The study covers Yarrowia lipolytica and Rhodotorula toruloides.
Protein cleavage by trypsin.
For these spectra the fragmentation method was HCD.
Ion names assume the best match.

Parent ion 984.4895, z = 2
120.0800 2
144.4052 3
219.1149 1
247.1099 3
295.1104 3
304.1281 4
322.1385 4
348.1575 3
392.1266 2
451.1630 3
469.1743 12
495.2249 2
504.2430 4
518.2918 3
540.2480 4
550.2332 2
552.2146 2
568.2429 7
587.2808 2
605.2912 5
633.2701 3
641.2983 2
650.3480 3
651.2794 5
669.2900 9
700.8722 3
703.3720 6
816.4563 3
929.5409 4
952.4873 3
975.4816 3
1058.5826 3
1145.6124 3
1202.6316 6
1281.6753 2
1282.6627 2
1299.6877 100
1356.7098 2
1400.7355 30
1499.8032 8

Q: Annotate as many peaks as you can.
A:
  120.0800 immonium F
  219.1149 int M(+15.99)V-CO
  247.1099 int M(+15.99)V
  295.1104 int FM(+15.99)
  304.1281 b3-H2O
  322.1385 b3
  348.1575 int M(+15.99)VT
  451.1630 b4-H2O
  469.1743 b4
  495.2249 int FM(+15.99)VT
  504.2430 b5-CH4SO
  518.2918 y4
  540.2480 a5
  550.2332 b5-H2O
  568.2429 b5
  605.2912 b6-CH4SO
  641.2983 a6
  650.3480 y12^2
  651.2794 b6-H2O
  669.2900 b6
  700.8722 y13^2
  703.3720 y6
  816.4563 y7
  929.5409 y8
  952.4873 p-CH4SO^2
  975.4816 p-H2O^2
  1058.5826 y9
  1145.6124 y10
  1202.6316 y11
  1281.6753 y12-H2O
  1282.6627 y12-NH3
  1299.6877 y12
  1400.7355 y13
  1499.8032 y14

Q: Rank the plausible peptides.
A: SSFM(+15.99)VTPGSELINATIER
Confidence in the match: 99%

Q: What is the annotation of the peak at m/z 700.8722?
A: The ion y13^2 accounts for m/z 700.8722: the last 13 residues (TPGSELINATIER), charge 2+.

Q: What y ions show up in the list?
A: y4, y6, y7, y8, y9, y10, y11, y12, y13 and y14.

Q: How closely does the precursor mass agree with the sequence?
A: From the calculated m/z, 984.4908, an error of -1.3 ppm follows.

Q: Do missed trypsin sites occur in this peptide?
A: It has none.